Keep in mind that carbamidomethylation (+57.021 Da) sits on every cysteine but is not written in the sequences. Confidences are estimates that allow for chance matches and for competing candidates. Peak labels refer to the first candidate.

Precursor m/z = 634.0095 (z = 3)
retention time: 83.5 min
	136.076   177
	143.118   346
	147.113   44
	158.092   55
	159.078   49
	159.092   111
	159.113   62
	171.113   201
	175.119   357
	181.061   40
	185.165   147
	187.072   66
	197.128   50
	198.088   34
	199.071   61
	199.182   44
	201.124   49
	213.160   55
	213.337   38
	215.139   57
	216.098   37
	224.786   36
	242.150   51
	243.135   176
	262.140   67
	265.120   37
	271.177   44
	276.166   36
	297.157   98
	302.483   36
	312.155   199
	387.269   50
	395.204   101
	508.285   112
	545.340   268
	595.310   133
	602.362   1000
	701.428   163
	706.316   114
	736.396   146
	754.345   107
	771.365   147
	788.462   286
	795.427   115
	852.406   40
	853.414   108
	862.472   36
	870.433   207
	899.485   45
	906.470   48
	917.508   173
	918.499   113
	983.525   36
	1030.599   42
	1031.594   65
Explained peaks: 143.118 is a2, 158.092 is y1-NH3, 159.078 is int. GT, 171.113 is b2, 175.119 is y1, 185.165 is int. VL-CO, 187.072 is int. DA, 198.088 is int. GGT-H2O, 201.124 is int. TV, 213.160 is int. VL, 215.139 is int. LE-CO, 216.098 is int. GGT, 242.150 is int. AAV, 243.135 is int. LE, 271.177 is y2-NH3, 387.269 is y3, 395.204 is b5-H2O, 545.340 is y5, 602.362 is y6, 701.428 is y7, 754.345 is b9-NH3, 771.365 is b9, 788.462 is y8, 853.414 is b10-NH3, 870.433 is b10, 899.485 is y9-H2O, 906.470 is y19-NH3++, 917.508 is y9, 983.525 is b11, 1030.599 is y10
Top hit: AVGNATDAAVLESVGGTVLR (confidence 99%)
Theoretical neutral mass: 1899.0062 Da
Precursor error: +0.3 ppm
Bonds covered: 10 of 19
Observed mass: 1899.007 Da
Probable second peptide in the scan: SGIHIIDLQQSLGYIDK (3+, m/z 634.01): 147.113 is y1, 262.140 is y2, 508.285 is b5, 595.310 is y5, 736.396 is b7, 795.427 is y7

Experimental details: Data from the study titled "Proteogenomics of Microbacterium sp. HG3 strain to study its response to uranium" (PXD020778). Organism(s): Microbacterium sp. Experimental condition: strain: HG3. The protease used was trypsin. MS/MS acquired on Q Exactive HF.